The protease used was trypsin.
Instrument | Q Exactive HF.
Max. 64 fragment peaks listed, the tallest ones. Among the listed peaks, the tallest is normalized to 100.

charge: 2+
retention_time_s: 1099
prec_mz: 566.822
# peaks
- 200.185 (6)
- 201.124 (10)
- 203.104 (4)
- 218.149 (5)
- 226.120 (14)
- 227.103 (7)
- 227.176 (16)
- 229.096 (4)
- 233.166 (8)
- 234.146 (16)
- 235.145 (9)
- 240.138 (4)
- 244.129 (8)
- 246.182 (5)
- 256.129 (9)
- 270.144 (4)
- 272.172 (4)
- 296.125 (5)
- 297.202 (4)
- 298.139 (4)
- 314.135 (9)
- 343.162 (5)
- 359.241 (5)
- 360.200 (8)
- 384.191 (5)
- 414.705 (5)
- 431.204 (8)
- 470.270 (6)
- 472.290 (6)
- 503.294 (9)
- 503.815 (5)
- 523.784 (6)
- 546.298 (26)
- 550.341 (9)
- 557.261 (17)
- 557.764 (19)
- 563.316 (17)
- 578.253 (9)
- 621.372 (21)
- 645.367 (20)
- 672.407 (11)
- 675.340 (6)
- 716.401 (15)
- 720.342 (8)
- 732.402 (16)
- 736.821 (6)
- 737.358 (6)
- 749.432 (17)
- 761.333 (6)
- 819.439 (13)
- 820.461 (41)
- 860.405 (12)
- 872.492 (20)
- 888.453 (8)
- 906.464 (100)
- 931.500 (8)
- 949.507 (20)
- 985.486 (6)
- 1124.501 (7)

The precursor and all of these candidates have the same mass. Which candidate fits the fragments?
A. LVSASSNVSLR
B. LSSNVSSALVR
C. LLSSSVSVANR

Answer C: LLSSSVSVANR. Looking at matched b and y ions, we get 0 for A, 2 for B and 7 for C.

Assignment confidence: near certain
Fragment assignments:
227.176 b2
360.200 y3
470.270 b5-H2O
546.298 y5
645.367 y6
732.402 y7
819.439 y8
888.453 y9-H2O
906.464 y9